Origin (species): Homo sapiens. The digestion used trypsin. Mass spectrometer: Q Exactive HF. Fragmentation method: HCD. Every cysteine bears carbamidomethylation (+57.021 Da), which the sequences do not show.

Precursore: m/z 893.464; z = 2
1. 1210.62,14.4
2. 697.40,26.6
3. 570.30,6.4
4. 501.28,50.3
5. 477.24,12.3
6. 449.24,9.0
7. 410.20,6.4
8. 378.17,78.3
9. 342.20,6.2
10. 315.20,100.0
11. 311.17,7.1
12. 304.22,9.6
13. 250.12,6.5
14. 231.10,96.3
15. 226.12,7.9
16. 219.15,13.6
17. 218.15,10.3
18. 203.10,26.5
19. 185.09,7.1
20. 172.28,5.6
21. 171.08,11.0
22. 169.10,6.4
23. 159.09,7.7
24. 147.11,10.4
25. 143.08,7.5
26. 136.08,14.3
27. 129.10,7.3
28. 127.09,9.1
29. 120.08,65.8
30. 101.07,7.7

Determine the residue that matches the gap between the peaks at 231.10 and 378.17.
The match is phenylalanine (F): gap 147.07, residue mass 147.07.

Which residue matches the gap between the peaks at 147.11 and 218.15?
Difference 71.04, in line with alanine (A) (residue mass 71.04).

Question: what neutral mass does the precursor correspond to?
1784.913 Da; that is (m/z − 1.00728) times 2.

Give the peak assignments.
- 147.11: y1
- 218.15: y2
- 315.20: y3
- 501.28: y4
- 697.40: y6
- 1210.62: y11
- 231.10: b2
- 378.17: b3
- 477.24: b4
- 129.10: y1-H2O
- 203.10: a2
- 449.24: a4
- 169.10: PA internal
- 311.17: NPV internal
- 120.08: imm. F
- 159.09: imm. W

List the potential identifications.
TEFVVDNGLNPVWPAK
Confidence: 0.99

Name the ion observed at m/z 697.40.
Ion y6 is the peak at m/z 697.40: the last 6 residues (PVWPAK), charge 1+.

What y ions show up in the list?
y1, y2, y3, y4, y6 and y11.

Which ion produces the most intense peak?
m/z: 315.20 | Ion: y3 | Description: the last 3 residues (PAK), charge 1+